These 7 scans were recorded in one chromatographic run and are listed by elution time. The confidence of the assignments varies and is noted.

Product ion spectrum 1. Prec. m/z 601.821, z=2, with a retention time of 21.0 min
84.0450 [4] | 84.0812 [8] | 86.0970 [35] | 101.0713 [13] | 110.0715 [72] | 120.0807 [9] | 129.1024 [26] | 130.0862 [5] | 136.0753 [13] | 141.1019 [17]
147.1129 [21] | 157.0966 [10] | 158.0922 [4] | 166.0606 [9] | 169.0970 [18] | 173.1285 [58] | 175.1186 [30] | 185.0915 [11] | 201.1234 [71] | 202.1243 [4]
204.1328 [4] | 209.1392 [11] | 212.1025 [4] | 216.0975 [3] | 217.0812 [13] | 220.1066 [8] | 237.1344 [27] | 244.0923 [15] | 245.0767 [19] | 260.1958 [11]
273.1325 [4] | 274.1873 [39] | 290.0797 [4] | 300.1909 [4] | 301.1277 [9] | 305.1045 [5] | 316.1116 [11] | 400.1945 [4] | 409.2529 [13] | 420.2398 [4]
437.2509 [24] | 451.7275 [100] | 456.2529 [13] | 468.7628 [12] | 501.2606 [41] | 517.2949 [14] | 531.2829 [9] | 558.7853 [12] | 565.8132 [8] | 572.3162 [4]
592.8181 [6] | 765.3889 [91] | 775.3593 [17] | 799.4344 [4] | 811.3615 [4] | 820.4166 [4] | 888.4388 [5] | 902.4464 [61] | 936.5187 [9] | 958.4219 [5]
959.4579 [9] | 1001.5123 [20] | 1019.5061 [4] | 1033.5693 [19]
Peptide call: SIVHYAQEVR via the M+1 peak - 99%
Molecular formula: C53H84N16O16
Monoisotopic mass: 1200.6251 Da
Backbone bonds with an ion: 6 of 9
From protein: Partial AB-hydrolase lipase domain-containing protein (PSYICH_LOCUS4970, A0A9P0CQ63)
Protein positions: 393-402
Stretches of unproven order: S1-I2, Y5-A6, Q7-E8
Explained peaks:
84.0450 [4] immonium E-H2O | 84.0812 [8] ? | 86.0970 [35] immonium L/I | 101.0713 [13] immonium Q | 110.0715 [72] immonium H | 120.0807 [9] ? | 129.1024 [26] ? | 130.0862 [5] ? | 136.0753 [13] immonium Y | 141.1019 [17] ?
147.1129 [21] ? | 157.0966 [10] ? | 158.0922 [4] y1-NH3+ | 166.0606 [9] ? | 169.0970 [18] ? | 173.1285 [58] a2+ | 175.1186 [30] y1+ | 185.0915 [11] ? | 201.1234 [71] b2+ | 202.1243 [4] b2+ iso1
204.1328 [4] ? | 209.1392 [11] int VH-CO | 212.1025 [4] ? | 216.0975 [3] ? | 217.0812 [13] ? | 220.1066 [8] ? | 237.1344 [27] int VH | 244.0923 [15] ? | 245.0767 [19] ? | 260.1958 [11] ?
273.1325 [4] int HY-CO | 274.1873 [39] y2+ | 290.0797 [4] ? | 300.1909 [4] b3+ | 301.1277 [9] int HY | 305.1045 [5] ? | 316.1116 [11] ? | 400.1945 [4] int VHY | 409.2529 [13] a4+ | 420.2398 [4] ?
437.2509 [24] b4+ | 451.7275 [100] y7++ | 456.2529 [13] ? | 468.7628 [12] ? | 501.2606 [41] y8++ | 517.2949 [14] ? | 531.2829 [9] y4+ | 558.7853 [12] ? | 565.8132 [8] ? | 572.3162 [4] ?
592.8181 [6] ? | 765.3889 [91] y6+ | 775.3593 [17] ? | 799.4344 [4] ? | 811.3615 [4] ? | 820.4166 [4] ? | 888.4388 [5] ? | 902.4464 [61] y7+ | 936.5187 [9] ? | 958.4219 [5] ?
959.4579 [9] ? | 1001.5123 [20] y8+ | 1019.5061 [4] ? | 1033.5693 [19] ?

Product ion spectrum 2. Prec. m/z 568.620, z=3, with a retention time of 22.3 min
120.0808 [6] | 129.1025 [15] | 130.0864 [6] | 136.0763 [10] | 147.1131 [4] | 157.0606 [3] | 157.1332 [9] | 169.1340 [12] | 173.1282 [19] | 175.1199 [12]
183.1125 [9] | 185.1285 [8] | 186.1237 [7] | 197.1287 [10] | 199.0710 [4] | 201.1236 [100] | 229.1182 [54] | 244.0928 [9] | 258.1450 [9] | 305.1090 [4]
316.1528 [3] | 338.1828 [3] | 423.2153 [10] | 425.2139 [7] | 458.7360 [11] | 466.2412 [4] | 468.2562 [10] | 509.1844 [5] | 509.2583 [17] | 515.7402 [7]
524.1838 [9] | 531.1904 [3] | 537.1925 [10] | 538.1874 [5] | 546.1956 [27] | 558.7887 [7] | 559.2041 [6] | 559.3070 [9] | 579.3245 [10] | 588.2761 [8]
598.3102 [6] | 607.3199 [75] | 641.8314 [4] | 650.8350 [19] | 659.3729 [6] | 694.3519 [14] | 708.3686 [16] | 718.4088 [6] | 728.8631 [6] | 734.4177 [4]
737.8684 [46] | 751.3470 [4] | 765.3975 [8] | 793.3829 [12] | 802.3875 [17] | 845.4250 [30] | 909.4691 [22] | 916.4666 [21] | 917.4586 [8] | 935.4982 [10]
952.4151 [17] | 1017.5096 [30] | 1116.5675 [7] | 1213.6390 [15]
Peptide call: VESSSPVTAHEIQYR via the M+1 peak - 99%
Molecular formula: C73H115N21O26
Monoisotopic mass: 1701.8322 Da
Backbone bonds with an ion: 14 of 14
From protein: Ig-like domain-containing protein (PSYICH_LOCUS13804, A0A9P0GKQ7)
Protein positions: 378-392
Stretches of unproven order: none
Explained peaks:
120.0808 [6] ? | 129.1025 [15] ? | 130.0864 [6] ? | 136.0763 [10] immonium Y | 147.1131 [4] ? | 157.0606 [3] ? | 157.1332 [9] ? | 169.1340 [12] int PV-CO | 173.1282 [19] ? | 175.1199 [12] y1+
183.1125 [9] ? | 185.1285 [8] ? | 186.1237 [7] ? | 197.1287 [10] int PV | 199.0710 [4] ? | 201.1236 [100] a2+ | 229.1182 [54] b2+ | 244.0928 [9] ? | 258.1450 [9] ? | 305.1090 [4] ?
316.1528 [3] b3+ | 338.1828 [3] y2+ | 423.2153 [10] y6++ | 425.2139 [7] ? | 458.7360 [11] y7++ | 466.2412 [4] y3+ | 468.2562 [10] ? | 509.1844 [5] ? | 509.2583 [17] y8++ | 515.7402 [7] ?
524.1838 [9] ? | 531.1904 [3] ? | 537.1925 [10] ? | 538.1874 [5] ? | 546.1956 [27] ? | 558.7887 [7] y9++ | 559.2041 [6] ? | 559.3070 [9] ? | 579.3245 [10] y4+ | 588.2761 [8] ?
598.3102 [6] y10-H2O++ | 607.3199 [75] y10++ | 641.8314 [4] y11-H2O++ | 650.8350 [19] y11++ | 659.3729 [6] ? | 694.3519 [14] y12++ | 708.3686 [16] y5+ | 718.4088 [6] ? | 728.8631 [6] y13-H2O++ | 734.4177 [4] ?
737.8684 [46] y13++ | 751.3470 [4] ? | 765.3975 [8] ? | 793.3829 [12] y14-H2O++ | 802.3875 [17] y14++ | 845.4250 [30] y6+ | 909.4691 [22] ? | 916.4666 [21] y7+ | 917.4586 [8] ? | 935.4982 [10] ?
952.4151 [17] ? | 1017.5096 [30] y8+ | 1116.5675 [7] y9+ | 1213.6390 [15] y10+

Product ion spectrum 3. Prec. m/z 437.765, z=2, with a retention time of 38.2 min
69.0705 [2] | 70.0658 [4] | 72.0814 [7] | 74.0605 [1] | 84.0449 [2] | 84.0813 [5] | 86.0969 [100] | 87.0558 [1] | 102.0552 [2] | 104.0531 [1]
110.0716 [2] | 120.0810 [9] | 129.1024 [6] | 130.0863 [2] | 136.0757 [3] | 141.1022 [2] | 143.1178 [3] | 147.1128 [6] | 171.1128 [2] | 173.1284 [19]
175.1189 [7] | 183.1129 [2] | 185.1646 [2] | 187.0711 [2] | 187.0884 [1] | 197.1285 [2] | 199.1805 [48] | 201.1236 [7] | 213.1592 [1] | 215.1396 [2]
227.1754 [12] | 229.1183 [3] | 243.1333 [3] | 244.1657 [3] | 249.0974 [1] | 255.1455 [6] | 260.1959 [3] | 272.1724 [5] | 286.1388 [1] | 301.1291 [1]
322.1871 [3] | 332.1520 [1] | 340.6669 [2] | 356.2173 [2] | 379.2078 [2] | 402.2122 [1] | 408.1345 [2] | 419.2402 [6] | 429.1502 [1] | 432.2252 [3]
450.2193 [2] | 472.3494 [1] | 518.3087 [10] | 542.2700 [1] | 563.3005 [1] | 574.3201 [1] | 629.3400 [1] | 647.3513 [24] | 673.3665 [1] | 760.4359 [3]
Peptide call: IIEVFPR via the M+1 peak - 99%
Molecular formula: C42H68N10O10
Monoisotopic mass: 872.5120 Da
Backbone bonds with an ion: 6 of 6
From protein: Uncharacterized protein (PSYICH_LOCUS14928, A0A9P0GMS7)
Protein positions: 1942-1948
Stretches of unproven order: none
Explained peaks:
69.0705 [2] ? | 70.0658 [4] immonium P | 72.0814 [7] immonium V | 74.0605 [1] ? | 84.0449 [2] immonium E-H2O | 84.0813 [5] ? | 86.0969 [100] immonium L/I | 87.0558 [1] ? | 102.0552 [2] immonium E | 104.0531 [1] ?
110.0716 [2] ? | 120.0810 [9] immonium F | 129.1024 [6] ? | 130.0863 [2] ? | 136.0757 [3] ? | 141.1022 [2] ? | 143.1178 [3] ? | 147.1128 [6] ? | 171.1128 [2] ? | 173.1284 [19] ?
175.1189 [7] y1+ | 183.1129 [2] ? | 185.1646 [2] ? | 187.0711 [2] ? | 187.0884 [1] ? | 197.1285 [2] ? | 199.1805 [48] a2+ | 201.1236 [7] int EV-CO | 213.1592 [1] ? | 215.1396 [2] int IE-CO
227.1754 [12] b2+ | 229.1183 [3] int EV | 243.1333 [3] int IE | 244.1657 [3] ? | 249.0974 [1] ? | 255.1455 [6] y2-NH3+ | 260.1959 [3] ? | 272.1724 [5] y2+ | 286.1388 [1] ? | 301.1291 [1] ?
322.1871 [3] ? | 332.1520 [1] ? | 340.6669 [2] ? | 356.2173 [2] b3+ | 379.2078 [2] ? | 402.2122 [1] y3-NH3+ | 408.1345 [2] ? | 419.2402 [6] y3+ | 429.1502 [1] ? | 432.2252 [3] ?
450.2193 [2] ? | 472.3494 [1] ? | 518.3087 [10] y4+ | 542.2700 [1] ? | 563.3005 [1] ? | 574.3201 [1] ? | 629.3400 [1] y5-H2O+ | 647.3513 [24] y5+ | 673.3665 [1] ? | 760.4359 [3] y6+

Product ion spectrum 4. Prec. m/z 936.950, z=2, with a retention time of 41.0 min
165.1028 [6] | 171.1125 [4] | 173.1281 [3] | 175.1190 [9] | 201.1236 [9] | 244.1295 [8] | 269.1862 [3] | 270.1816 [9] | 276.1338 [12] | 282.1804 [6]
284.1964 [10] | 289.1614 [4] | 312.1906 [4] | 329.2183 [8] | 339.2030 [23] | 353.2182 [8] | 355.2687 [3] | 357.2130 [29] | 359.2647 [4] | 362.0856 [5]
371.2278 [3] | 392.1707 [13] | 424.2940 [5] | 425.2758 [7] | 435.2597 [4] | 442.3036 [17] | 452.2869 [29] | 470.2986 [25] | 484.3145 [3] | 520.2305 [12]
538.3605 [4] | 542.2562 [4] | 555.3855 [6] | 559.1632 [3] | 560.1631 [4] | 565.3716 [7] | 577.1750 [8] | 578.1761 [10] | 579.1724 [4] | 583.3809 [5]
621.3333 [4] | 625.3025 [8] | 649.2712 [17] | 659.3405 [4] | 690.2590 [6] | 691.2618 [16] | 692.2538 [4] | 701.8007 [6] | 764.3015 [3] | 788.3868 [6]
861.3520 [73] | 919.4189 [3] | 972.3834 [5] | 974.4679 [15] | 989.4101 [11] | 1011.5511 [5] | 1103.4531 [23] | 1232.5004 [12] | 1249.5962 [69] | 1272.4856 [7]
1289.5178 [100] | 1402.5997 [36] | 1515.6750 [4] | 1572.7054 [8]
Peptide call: LSVGLIGENQPDEQGC[Carbamidomethyl]R via the M+1 peak - 99%
Molecular formula: C76H126N24O29S
Monoisotopic mass: 1870.8843 Da
Backbone bonds with an ion: 14 of 16
From protein: 3-hydroxyacyl-CoA dehydrogenase type-2 (PSYICH_LOCUS13078, A0A9P0D7C0)
Protein positions: 177-193
Stretches of unproven order: L1-S2, G15-C16
Explained peaks:
165.1028 [6] ? | 171.1125 [4] int GL | 173.1281 [3] a2+ | 175.1190 [9] y1+ | 201.1236 [9] b2+ | 244.1295 [8] int SVG | 269.1862 [3] ? | 270.1816 [9] int VGL | 276.1338 [12] ? | 282.1804 [6] b3-H2O+
284.1964 [10] int GLI | 289.1614 [4] ? | 312.1906 [4] ? | 329.2183 [8] a4+ | 339.2030 [23] b4-H2O+ | 353.2182 [8] ? | 355.2687 [3] ? | 357.2130 [29] b4+ | 359.2647 [4] ? | 362.0856 [5] ?
371.2278 [3] ? | 392.1707 [13] y3+ | 424.2940 [5] ? | 425.2758 [7] ? | 435.2597 [4] ? | 442.3036 [17] a5+ | 452.2869 [29] b5-H2O+ | 470.2986 [25] b5+ | 484.3145 [3] ? | 520.2305 [12] y4+
538.3605 [4] ? | 542.2562 [4] ? | 555.3855 [6] a6+ | 559.1632 [3] ? | 560.1631 [4] ? | 565.3716 [7] b6-H2O+ | 577.1750 [8] ? | 578.1761 [10] ? | 579.1724 [4] ? | 583.3809 [5] b6+
621.3333 [4] ? | 625.3025 [8] ? | 649.2712 [17] y5+ | 659.3405 [4] ? | 690.2590 [6] ? | 691.2618 [16] ? | 692.2538 [4] ? | 701.8007 [6] y12++ | 764.3015 [3] y6+ | 788.3868 [6] ?
861.3520 [73] y7+ | 919.4189 [3] ? | 972.3834 [5] y8-NH3+ | 974.4679 [15] ? | 989.4101 [11] y8+ | 1011.5511 [5] b10+ | 1103.4531 [23] y9+ | 1232.5004 [12] y10+ | 1249.5962 [69] ? | 1272.4856 [7] y11-NH3+
1289.5178 [100] y11+ | 1402.5997 [36] y12+ | 1515.6750 [4] y13+ | 1572.7054 [8] y14+

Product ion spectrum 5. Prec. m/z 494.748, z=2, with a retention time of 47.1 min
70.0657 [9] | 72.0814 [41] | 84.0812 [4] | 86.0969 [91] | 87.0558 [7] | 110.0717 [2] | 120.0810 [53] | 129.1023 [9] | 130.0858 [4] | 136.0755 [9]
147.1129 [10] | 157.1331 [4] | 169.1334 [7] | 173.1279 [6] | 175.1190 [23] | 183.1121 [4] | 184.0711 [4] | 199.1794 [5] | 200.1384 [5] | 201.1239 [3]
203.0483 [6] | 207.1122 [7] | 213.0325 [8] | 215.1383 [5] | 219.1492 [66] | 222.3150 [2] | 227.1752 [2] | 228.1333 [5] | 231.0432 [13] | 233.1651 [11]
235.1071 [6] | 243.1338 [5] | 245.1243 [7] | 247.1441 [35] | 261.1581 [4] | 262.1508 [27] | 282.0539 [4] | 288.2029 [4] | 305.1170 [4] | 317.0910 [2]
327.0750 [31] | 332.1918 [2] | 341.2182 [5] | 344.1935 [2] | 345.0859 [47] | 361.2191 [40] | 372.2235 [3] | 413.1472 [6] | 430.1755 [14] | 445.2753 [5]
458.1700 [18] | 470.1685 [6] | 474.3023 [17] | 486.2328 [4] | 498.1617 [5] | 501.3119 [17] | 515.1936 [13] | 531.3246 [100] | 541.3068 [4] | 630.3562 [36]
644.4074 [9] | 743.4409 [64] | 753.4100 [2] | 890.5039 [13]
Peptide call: C[Pyro-carbamidomethyl]SNLGLVSR - 75%; else anything else - 25%
Explained peaks:
70.0657 [9] ? | 72.0814 [41] immonium V | 84.0812 [4] ? | 86.0969 [91] immonium L/I | 87.0558 [7] immonium N | 110.0717 [2] ? | 120.0810 [53] ? | 129.1023 [9] ? | 130.0858 [4] ? | 136.0755 [9] ?
147.1129 [10] ? | 157.1331 [4] ? | 169.1334 [7] ? | 173.1279 [6] ? | 175.1190 [23] y1+ | 183.1121 [4] ? | 184.0711 [4] ? | 199.1794 [5] ? | 200.1384 [5] int NL-CO | 201.1239 [3] ?
203.0483 [6] a2+ | 207.1122 [7] ? | 213.0325 [8] b2-H2O+ | 215.1383 [5] ? | 219.1492 [66] ? | 222.3150 [2] ? | 227.1752 [2] ? | 228.1333 [5] int NL | 231.0432 [13] b2+ | 233.1651 [11] ?
235.1071 [6] ? | 243.1338 [5] ? | 245.1243 [7] y2-NH3+ | 247.1441 [35] ? | 261.1581 [4] ? | 262.1508 [27] y2+ | 282.0539 [4] ? | 288.2029 [4] ? | 305.1170 [4] ? | 317.0910 [2] a3+
327.0750 [31] b3-H2O+ | 332.1918 [2] ? | 341.2182 [5] ? | 344.1935 [2] y3-NH3+ | 345.0859 [47] b3+ | 361.2191 [40] y3+ | 372.2235 [3] ? | 413.1472 [6] ? | 430.1755 [14] a4+ | 445.2753 [5] ?
458.1700 [18] b4+ | 470.1685 [6] ? | 474.3023 [17] y4+ | 486.2328 [4] parent-NH3++ | 498.1617 [5] b5-NH3+ | 501.3119 [17] ? | 515.1936 [13] b5+ | 531.3246 [100] y5+ | 541.3068 [4] ? | 630.3562 [36] ?
644.4074 [9] y6+ | 743.4409 [64] ? | 753.4100 [2] ? | 890.5039 [13] ?

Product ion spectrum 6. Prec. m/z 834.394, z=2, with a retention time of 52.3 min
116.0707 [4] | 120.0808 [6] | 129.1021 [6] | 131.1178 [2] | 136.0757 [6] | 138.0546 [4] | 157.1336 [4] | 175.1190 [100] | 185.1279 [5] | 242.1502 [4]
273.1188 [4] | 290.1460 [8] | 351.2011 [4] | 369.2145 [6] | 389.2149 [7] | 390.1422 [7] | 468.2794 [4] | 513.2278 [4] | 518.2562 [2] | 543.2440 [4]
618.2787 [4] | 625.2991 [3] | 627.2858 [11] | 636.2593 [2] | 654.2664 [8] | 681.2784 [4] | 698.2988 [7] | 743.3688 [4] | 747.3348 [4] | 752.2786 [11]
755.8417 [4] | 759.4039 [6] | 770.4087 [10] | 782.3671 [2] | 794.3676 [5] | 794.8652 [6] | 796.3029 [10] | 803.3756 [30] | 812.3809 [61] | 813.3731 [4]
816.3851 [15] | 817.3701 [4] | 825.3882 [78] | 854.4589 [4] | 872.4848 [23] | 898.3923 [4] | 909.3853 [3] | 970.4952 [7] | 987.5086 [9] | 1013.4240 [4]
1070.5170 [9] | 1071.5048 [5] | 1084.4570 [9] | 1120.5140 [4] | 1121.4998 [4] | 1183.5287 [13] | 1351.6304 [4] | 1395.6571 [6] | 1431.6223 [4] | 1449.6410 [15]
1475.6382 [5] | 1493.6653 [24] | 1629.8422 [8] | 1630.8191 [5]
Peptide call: LATEVEDLQLEVDR with a calcium ion in place of two protons (+37.947 Da) (unlocalised) - 90%
From protein: Myosin heavy chain, muscle (PSYICH_LOCUS1747, A0A9P0CBR1)
Protein positions: 1418-1431
Explained peaks:
116.0707 [4] ? | 120.0808 [6] ? | 129.1021 [6] ? | 131.1178 [2] ? | 136.0757 [6] ? | 138.0546 [4] ? | 157.1336 [4] a2+ | 175.1190 [100] y1+ | 185.1279 [5] b2+ | 242.1502 [4] int LQ
273.1188 [4] y2-NH3+ | 290.1460 [8] y2+ | 351.2011 [4] ? | 369.2145 [6] ? | 389.2149 [7] y3+ | 390.1422 [7] ? | 468.2794 [4] ? | 513.2278 [4] ? | 518.2562 [2] y4+ | 543.2440 [4] ?
618.2787 [4] y10-H2O++ | 625.2991 [3] ? | 627.2858 [11] y10++ | 636.2593 [2] ? | 654.2664 [8] ? | 681.2784 [4] b6+ | 698.2988 [7] ? | 743.3688 [4] ? | 747.3348 [4] ? | 752.2786 [11] ?
755.8417 [4] ? | 759.4039 [6] y6+ | 770.4087 [10] ? | 782.3671 [2] ? | 794.3676 [5] ? | 794.8652 [6] ? | 796.3029 [10] b7+ | 803.3756 [30] ? | 812.3809 [61] ? | 813.3731 [4] ?
816.3851 [15] ? | 817.3701 [4] ? | 825.3882 [78] parent-H2O++ | 854.4589 [4] ? | 872.4848 [23] y7+ | 898.3923 [4] ? | 909.3853 [3] b8+ | 970.4952 [7] ? | 987.5086 [9] y8+ | 1013.4240 [4] ?
1070.5170 [9] ? | 1071.5048 [5] ? | 1084.4570 [9] ? | 1120.5140 [4] ? | 1121.4998 [4] ? | 1183.5287 [13] ? | 1351.6304 [4] ? | 1395.6571 [6] ? | 1431.6223 [4] ? | 1449.6410 [15] ?
1475.6382 [5] ? | 1493.6653 [24] b13+ | 1629.8422 [8] ? | 1630.8191 [5] ?

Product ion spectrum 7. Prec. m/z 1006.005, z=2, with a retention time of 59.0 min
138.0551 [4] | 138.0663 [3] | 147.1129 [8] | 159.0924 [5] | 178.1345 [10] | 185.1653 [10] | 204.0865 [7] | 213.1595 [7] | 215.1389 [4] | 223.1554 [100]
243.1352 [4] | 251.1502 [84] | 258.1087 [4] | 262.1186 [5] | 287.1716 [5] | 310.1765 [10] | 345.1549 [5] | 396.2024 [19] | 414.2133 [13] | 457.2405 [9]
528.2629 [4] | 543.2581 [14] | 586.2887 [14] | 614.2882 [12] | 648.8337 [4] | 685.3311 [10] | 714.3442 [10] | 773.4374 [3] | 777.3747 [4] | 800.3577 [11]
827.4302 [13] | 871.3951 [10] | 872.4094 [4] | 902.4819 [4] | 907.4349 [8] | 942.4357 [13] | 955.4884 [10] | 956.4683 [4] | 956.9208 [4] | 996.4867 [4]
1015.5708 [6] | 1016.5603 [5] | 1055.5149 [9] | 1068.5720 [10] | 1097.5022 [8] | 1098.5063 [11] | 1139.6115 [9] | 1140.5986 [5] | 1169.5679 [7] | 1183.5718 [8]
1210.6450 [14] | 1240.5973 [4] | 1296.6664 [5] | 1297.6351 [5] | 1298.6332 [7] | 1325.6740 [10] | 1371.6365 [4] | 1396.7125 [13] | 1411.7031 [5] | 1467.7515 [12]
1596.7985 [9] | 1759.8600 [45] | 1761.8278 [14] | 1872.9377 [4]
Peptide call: HIYEAADAALQLQEFYK via the M+1 peak - 99%
Molecular formula: C93H136N22O28
Monoisotopic mass: 2008.9894 Da
Backbone bonds with an ion: 16 of 16
From protein: Inter-alpha-trypsin inhibitor heavy chain H4-like (PSYICH_LOCUS14615, A0A9P0D959)
Protein positions: 522-538
Stretches of unproven order: none
Explained peaks:
138.0551 [4] ? | 138.0663 [3] ? | 147.1129 [8] y1+ | 159.0924 [5] ? | 178.1345 [10] ? | 185.1653 [10] ? | 204.0865 [7] ? | 213.1595 [7] ? | 215.1389 [4] ? | 223.1554 [100] a2+
243.1352 [4] ? | 251.1502 [84] b2+ | 258.1087 [4] int QE | 262.1186 [5] ? | 287.1716 [5] ? | 310.1765 [10] y2+ | 345.1549 [5] ? | 396.2024 [19] b3-H2O+ | 414.2133 [13] b3+ | 457.2405 [9] y3+
528.2629 [4] b10++ | 543.2581 [14] b4+ | 586.2887 [14] y4+ | 614.2882 [12] b5+ | 648.8337 [4] b12++ | 685.3311 [10] b6+ | 714.3442 [10] y5+ | 773.4374 [3] ? | 777.3747 [4] ? | 800.3577 [11] b7+
827.4302 [13] y6+ | 871.3951 [10] b8+ | 872.4094 [4] ? | 902.4819 [4] ? | 907.4349 [8] ? | 942.4357 [13] b9+ | 955.4884 [10] y7+ | 956.4683 [4] ? | 956.9208 [4] ? | 996.4867 [4] ?
1015.5708 [6] ? | 1016.5603 [5] ? | 1055.5149 [9] b10+ | 1068.5720 [10] y8+ | 1097.5022 [8] ? | 1098.5063 [11] ? | 1139.6115 [9] y9+ | 1140.5986 [5] ? | 1169.5679 [7] ? | 1183.5718 [8] b11+
1210.6450 [14] y10+ | 1240.5973 [4] ? | 1296.6664 [5] b12+ | 1297.6351 [5] ? | 1298.6332 [7] ? | 1325.6740 [10] y11+ | 1371.6365 [4] ? | 1396.7125 [13] y12+ | 1411.7031 [5] ? | 1467.7515 [12] y13+
1596.7985 [9] y14+ | 1759.8600 [45] y15+ | 1761.8278 [14] ? | 1872.9377 [4] y16+

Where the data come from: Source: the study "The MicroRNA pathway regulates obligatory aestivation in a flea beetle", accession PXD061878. Sample from Psylliodes chrysocephalus. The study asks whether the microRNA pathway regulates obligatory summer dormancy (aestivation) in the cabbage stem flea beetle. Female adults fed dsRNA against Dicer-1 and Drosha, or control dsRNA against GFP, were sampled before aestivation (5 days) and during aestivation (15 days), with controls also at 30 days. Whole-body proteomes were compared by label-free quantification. Recorded for this sample: material: whole body, adult females (pool of 4). Digestion was done with trypsin. The mass spectrometer used was Q Exactive, with HCD as the fragmentation method.